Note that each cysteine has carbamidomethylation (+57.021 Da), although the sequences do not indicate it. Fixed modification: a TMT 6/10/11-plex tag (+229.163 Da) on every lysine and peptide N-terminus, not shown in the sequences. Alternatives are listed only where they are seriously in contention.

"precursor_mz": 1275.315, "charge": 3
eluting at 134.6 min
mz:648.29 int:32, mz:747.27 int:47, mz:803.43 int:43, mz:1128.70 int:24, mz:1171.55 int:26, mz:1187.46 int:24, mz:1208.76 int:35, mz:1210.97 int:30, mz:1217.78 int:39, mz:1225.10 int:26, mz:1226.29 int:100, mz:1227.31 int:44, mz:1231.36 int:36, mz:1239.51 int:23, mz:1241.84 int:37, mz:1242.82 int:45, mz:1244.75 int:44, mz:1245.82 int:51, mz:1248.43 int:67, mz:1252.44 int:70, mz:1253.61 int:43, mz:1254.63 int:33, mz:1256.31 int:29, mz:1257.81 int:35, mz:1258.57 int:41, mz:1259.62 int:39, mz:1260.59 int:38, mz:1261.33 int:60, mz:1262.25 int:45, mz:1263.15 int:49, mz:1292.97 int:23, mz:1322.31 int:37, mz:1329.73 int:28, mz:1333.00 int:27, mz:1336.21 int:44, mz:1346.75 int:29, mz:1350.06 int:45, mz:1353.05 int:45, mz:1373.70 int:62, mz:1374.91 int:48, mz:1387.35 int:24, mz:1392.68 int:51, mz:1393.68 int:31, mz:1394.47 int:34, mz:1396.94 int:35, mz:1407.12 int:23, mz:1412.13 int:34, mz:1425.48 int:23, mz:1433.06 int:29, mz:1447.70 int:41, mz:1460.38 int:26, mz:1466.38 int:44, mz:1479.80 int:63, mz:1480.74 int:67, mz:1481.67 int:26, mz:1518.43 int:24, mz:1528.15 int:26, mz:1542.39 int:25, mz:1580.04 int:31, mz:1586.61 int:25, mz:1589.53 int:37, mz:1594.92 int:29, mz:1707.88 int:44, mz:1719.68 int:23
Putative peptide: SSEDVPLTISDPDLGFLETVSPGYSIHTYLWR (60%)
Fragment annotation: {"648.29": "b(4)", "747.27": "b(5) or y(19)^3+", "1171.55": "b(9)", "1226.29": "y(21)^2+", "1256.31": "b(22)-H2O^2+", "1258.57": "b(10)", "1259.62": "b(10) isotope", "1373.70": "b(11)", "1392.68": "y(11)", "1393.68": "y(11) isotope", "1425.48": "y(25)-H2O^2+", "1466.38": "b(26)-H2O^2+", "1479.80": "y(12)", "1480.74": "y(12) isotope"}

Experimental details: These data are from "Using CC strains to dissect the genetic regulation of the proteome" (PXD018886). The material is from Mus musculus. Liver lysed in urea/EPPS, reduced, alkylated, Lys-C/trypsin digested, TMT11plex labelled with pooled reference channel, basic pH reversed-phase fractionation (12 of 24 fractions), nanoLC on Accucore C18, Orbitrap Fusion Lumos SPS-MS3. Recorded for this sample: material: liver; strain: Collaborative Cross inbred strains (mixed); mixed: 10 Collaborative Cross mice of both sexes plus pooled reference channel. Digestion: trypsin. Acquired on Orbitrap Fusion Lumos with CID. MS2 resolution: low (0.5 m/z tolerance).